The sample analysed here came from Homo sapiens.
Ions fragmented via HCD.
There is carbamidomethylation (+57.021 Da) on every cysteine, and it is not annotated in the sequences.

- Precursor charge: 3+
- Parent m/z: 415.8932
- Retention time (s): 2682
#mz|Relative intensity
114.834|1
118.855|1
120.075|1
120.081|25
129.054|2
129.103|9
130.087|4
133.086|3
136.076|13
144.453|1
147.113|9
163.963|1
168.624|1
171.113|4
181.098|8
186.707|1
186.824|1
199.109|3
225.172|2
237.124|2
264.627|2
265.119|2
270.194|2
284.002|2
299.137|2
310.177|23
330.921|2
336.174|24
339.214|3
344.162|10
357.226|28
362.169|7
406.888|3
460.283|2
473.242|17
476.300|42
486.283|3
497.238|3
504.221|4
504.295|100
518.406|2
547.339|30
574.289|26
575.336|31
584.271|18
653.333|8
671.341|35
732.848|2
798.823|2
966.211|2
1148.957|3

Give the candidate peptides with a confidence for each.
RLSFAPTYYK - 99%

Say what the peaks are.
120.081: imm F
129.103: y1-H2O
130.087: y1-NH3
136.076: imm Y
147.113: y1
171.113: int. PT-CO
181.098: int. PT-H2O
199.109: int. PT
237.124: y3 2+
265.119: int. TY
270.194: b2
310.177: y2
336.174: y5 2+
339.214: b3-H2O
344.162: int. PTY-H2O
357.226: b3
362.169: int. PTY
473.242: y3
476.300: a4
486.283: b4-H2O
504.295: b4
547.339: a5
574.289: y4
575.336: b5
653.333: y5-H2O
671.341: y5

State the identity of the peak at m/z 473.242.
m/z 473.242: y3, the last 3 residues (YYK), charge 1+.

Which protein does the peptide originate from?
Protein FAM163A (FAM163A, Q96GL9), residues 121 to 130.

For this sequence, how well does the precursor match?
The m/z calculates to 415.8924, so the error is +1.9 ppm.

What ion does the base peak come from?
The ion at m/z 504.295 is b4, corresponding to the first 4 residues (RLSF), charge 1+.